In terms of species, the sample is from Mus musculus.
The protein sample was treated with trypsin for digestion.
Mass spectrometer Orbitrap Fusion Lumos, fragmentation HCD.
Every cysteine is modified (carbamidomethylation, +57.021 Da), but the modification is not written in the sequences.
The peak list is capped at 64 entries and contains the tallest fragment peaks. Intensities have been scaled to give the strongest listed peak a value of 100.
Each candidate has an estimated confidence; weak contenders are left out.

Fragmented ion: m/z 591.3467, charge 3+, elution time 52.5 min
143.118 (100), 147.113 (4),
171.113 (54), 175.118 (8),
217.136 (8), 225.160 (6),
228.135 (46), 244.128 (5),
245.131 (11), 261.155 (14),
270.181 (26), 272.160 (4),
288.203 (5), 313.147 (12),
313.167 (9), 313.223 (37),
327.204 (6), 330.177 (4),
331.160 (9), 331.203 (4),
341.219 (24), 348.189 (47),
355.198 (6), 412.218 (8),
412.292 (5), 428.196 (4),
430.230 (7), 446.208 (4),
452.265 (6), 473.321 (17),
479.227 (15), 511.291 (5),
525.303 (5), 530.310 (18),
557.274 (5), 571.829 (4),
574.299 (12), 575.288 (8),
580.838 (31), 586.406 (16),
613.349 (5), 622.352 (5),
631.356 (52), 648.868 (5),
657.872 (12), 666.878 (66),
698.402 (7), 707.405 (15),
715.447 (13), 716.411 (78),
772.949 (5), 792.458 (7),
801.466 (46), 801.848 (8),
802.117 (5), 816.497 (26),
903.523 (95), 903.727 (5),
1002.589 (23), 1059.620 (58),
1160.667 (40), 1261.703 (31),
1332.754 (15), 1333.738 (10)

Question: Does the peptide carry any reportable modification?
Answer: Modifications to report: none.

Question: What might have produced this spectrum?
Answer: AVGIVATTGVSTEIGKIR (confidence 99%)

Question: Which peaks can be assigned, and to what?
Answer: a2 (143.118), y8 (903.523), y14^2 (716.411), y13^2 (666.878), y10 (1059.620), b2 (171.113), y12^2 (631.356), b3 (228.135), y16^2 (801.466), y11 (1160.667), a4 (313.223), y12 (1261.703), y11^2 (580.838), int. VGI (270.181), y7 (816.497), b4 (341.219), y9 (1002.589), y10^2 (530.310), y4 (473.321), y5 (586.406), y13 (1332.754), y14-H2O^2 (707.405), y6 (715.447), y13-H2O^2 (657.872), int. ATTG (331.160), y1 (175.118), y16-H2O^2 (792.458), y8^2 (452.265), y2 (288.203), int. GVS (244.128), y12-H2O^2 (622.352), int. IGKI (412.292), y15^2 (772.949), int. VAT (272.160), y11-H2O^2 (571.829)

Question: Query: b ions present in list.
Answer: b2, b3 and b4.

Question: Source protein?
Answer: Sarcoplasmic/endoplasmic reticulum calcium ATPase 1 (Atp2a1, Q8R429), residues 219 to 236.

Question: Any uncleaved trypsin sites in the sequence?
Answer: Yes; the enzyme missed 1, after K16.

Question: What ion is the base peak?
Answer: For m/z 143.118, the assignment is a2: the first 2 residues (AV), charge 1+, minus CO.